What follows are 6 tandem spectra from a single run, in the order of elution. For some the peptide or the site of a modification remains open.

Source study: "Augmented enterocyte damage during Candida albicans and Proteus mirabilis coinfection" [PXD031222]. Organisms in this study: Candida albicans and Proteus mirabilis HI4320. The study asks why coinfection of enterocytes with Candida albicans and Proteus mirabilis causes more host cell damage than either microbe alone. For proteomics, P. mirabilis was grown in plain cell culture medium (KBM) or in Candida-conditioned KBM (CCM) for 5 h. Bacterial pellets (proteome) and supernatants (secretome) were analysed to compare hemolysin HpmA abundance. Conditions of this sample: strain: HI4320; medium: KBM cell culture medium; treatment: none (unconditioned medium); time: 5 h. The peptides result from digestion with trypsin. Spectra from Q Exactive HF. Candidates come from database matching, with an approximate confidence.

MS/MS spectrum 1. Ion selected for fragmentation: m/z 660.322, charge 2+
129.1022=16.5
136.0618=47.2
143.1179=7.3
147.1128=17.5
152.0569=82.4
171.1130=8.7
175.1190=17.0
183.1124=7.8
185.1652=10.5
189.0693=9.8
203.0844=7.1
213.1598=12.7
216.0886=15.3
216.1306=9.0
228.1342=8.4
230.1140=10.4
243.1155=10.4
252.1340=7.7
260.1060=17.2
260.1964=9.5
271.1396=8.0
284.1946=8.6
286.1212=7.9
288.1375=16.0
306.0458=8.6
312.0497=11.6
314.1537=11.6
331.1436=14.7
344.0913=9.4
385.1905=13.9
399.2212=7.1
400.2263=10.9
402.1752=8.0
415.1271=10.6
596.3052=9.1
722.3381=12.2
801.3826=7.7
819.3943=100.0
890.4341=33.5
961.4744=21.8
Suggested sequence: unassigned

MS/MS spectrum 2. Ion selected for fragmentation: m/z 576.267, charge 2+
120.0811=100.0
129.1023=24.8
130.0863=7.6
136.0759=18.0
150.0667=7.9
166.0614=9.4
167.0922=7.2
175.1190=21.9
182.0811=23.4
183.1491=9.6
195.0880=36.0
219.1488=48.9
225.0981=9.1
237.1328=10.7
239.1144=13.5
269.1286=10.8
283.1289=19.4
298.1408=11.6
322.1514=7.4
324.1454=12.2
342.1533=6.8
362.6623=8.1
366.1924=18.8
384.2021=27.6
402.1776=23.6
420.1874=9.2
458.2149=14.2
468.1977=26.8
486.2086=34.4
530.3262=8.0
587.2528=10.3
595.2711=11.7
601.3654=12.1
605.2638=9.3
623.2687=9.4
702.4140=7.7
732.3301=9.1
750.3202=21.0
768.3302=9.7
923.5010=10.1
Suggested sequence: no peptide assigned

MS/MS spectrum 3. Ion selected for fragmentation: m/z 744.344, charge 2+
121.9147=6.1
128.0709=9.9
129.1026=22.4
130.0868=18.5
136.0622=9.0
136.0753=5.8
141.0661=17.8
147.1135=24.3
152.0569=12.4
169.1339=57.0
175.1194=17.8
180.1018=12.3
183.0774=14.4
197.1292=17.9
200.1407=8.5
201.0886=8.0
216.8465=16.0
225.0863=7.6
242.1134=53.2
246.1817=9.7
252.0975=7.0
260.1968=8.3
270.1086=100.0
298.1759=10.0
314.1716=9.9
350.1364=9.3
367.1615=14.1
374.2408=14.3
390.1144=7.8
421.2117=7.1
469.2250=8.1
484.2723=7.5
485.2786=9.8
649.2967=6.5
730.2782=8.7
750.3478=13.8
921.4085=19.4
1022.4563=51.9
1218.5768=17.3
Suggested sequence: unassigned

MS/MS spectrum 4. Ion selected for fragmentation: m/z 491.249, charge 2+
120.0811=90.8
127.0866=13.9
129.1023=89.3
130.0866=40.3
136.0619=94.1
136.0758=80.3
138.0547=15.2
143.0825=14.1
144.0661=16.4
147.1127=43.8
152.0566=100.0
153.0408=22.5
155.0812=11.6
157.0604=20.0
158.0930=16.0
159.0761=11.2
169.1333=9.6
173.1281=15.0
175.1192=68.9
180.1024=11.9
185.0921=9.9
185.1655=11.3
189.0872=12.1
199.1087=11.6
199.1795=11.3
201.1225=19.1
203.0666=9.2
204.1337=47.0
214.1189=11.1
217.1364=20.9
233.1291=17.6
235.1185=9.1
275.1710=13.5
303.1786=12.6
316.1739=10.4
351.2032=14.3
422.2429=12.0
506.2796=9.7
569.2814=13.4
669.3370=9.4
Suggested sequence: none found

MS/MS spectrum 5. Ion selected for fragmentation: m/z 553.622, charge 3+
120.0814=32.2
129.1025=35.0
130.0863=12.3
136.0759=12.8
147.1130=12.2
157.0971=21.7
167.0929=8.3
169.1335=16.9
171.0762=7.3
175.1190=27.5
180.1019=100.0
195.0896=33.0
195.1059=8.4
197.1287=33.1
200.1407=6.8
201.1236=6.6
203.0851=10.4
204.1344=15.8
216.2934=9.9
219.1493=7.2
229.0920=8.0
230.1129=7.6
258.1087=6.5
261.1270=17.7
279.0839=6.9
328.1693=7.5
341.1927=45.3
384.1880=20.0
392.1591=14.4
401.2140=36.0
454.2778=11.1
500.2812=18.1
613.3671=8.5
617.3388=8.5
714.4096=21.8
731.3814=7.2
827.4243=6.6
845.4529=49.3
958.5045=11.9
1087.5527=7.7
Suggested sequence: no peptide assigned

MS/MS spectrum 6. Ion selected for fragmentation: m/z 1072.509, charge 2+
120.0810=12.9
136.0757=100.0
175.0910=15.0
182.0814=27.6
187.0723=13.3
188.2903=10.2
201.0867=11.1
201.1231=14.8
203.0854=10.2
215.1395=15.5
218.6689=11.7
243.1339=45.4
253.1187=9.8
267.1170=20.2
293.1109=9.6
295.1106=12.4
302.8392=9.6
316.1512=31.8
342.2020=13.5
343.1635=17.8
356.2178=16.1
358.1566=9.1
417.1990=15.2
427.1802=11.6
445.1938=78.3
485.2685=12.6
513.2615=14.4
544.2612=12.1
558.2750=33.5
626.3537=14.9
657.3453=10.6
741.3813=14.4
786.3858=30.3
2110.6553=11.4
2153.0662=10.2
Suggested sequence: unidentified